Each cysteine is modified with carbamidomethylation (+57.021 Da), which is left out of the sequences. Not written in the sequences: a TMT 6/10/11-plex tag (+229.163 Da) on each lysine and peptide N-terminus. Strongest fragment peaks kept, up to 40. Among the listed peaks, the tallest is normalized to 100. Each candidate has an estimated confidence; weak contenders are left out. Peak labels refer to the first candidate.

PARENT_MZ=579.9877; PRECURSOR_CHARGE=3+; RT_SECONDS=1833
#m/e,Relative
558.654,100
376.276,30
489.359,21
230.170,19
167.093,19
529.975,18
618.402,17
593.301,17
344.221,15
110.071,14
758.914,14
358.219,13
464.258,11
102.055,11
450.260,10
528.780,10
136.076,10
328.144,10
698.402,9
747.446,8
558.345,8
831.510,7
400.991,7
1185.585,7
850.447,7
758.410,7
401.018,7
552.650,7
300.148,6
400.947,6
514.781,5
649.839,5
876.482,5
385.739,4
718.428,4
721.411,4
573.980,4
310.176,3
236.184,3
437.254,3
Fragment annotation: immonium E 102.055 | intact tag 230.170 | b4(2+) 358.219 | y1 376.276 | y2 489.359 | prec-CH4SO(3+) 558.654 | prec-H2O(3+) 573.980 | y3 618.402 | b4-NH3 698.402 | y4 747.446 | y5 876.482
Proposed peptide: RISEM(+15.99)EEELK [0.99]
Elemental formula: C68[13C]8H130N16[15N]2O25S | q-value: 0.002 | Protein: Protein phosphatase 1 regulatory subunit 12A (Ppp1r12a, Q10728) | Position in protein: 995-1004 | Protein's organism: Rattus norvegicus | Neutral mass: 1736.941 Da | Residues the ladder does not order: R1-E4

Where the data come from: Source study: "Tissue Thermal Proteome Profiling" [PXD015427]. The sample was obtained from Rattus norvegicus. enzyme=trypsin. How were the spectra acquired? On Q Exactive, using HCD.